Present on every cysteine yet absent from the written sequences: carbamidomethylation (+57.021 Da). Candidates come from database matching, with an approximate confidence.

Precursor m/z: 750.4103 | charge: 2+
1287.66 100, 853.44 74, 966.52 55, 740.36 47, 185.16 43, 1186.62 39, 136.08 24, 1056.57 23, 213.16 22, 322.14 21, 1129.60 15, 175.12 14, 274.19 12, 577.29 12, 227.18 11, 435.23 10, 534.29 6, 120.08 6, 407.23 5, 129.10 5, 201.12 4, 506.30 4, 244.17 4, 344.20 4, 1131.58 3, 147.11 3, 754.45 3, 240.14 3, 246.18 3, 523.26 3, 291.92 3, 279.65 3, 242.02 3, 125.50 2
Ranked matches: {"IVTGYILYSSEVR": "99%"}
Modified residues: none
Elemental formula: C69H110N16O21
Theoretical neutral mass: 1498.8031 Da
Error: +1.9 ppm
Share of listed intensity explained: 87%
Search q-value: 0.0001
Measured neutral mass: 1498.806 Da
Peak annotations: 175.12 y1, 274.19 y2, 577.29 y5, 740.36 y6, 853.44 y7, 966.52 y8, 1129.60 y9, 1186.62 y10, 1287.66 y11, 213.16 b2, 534.29 b5, 185.16 a2, 506.30 a5, 201.12 int(VT), 227.18 int(IL), 322.14 int(TGY), 435.23 int(TGYI), 136.08 imm(Y)

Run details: The study covers Spodoptera frugiperda and Trichoplusia ni. Conditions of this sample: strain: High Five; material: cells; extract: tryptic peptides, high pH reversed-phase prefractionated; method: MaxQuant Andromeda peak list, HCD FTMS. The sample was digested using trypsin. Fragment peaks have been charge-reduced to 1+ wherever their charge could be determined.